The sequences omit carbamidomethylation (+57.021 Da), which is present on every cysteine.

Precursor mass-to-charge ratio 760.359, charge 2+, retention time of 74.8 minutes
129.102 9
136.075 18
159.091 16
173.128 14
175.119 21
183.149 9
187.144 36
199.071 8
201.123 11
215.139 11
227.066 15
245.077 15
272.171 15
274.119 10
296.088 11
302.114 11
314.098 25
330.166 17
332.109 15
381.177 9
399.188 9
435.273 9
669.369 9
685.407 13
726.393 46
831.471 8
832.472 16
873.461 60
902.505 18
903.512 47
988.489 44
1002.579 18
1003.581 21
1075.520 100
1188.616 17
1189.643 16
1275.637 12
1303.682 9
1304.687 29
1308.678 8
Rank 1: EDSLSDFGSFFLR
Confidence in the match: 99%
PTMs: none
Elemental formula: C69H98N16O23
Calculated mass: 1518.6991 Da
Intensity explained: 49%
Bond coverage: 9 of 12
Protein match: Leucine-rich PPR motif-containing protein, mitochondrial (LRPPRC, A0A6J2FD72)
Residues: 367-379
Precursor neutral mass: 1518.703 Da
Interpreted peaks: 1075.520 [y9], 873.461 [y7], 726.393 [y6], 988.489 [y8], 314.098 [b3-H2O], 175.119 [y1], 332.109 [b3], 227.066 [b2-H2O], 245.077 [b2], 173.128 [SL-CO internal], 1275.637 [y11], 201.123 [SL internal], 435.273 [y3], 669.369 [y5]

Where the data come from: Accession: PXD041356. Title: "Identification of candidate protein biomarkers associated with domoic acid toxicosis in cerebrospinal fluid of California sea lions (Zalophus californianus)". The biological material was derived from Zalophus californianus. Experimental condition: material: cerebrospinal fluid; setting: stranded animals in rehabilitation, collected post-mortem. Protease: trypsin. Instrument | Orbitrap Fusion Lumos.